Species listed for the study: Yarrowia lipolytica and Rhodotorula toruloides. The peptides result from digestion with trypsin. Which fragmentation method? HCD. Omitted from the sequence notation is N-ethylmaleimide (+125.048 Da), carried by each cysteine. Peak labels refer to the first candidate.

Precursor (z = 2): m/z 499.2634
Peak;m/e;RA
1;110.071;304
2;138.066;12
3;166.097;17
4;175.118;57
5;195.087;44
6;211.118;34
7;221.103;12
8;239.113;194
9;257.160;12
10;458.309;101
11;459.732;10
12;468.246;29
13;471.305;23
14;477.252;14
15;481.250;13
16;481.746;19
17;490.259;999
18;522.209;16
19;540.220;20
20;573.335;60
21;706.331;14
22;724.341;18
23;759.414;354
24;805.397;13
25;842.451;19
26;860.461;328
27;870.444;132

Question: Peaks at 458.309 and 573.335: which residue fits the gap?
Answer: The gap amounts to 115.026; the matching residue is aspartate (D) at residue mass 115.027.

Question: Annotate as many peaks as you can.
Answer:
ion	m/z
y1 +R	175.12
y4 +ALV	458.31
y5 +D	573.34
y6 +W	759.41
y7 +T	860.46
b2 +HT	239.11
b4 +WD	540.22
b6 +AL	724.34
y2-NH3	257.16
y7-H2O	842.45
b2-H2O	221.10
b4-H2O	522.21
b6-H2O	706.33
b7-H2O	805.40
a2	211.12
parent-H2O(2+)	490.26
immonium H	110.07

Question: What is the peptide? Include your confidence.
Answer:
- HTWDALVR (high, 99%)

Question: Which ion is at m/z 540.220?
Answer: m/z 540.220 = b4; the first 4 residues (HTWD), charge 1+.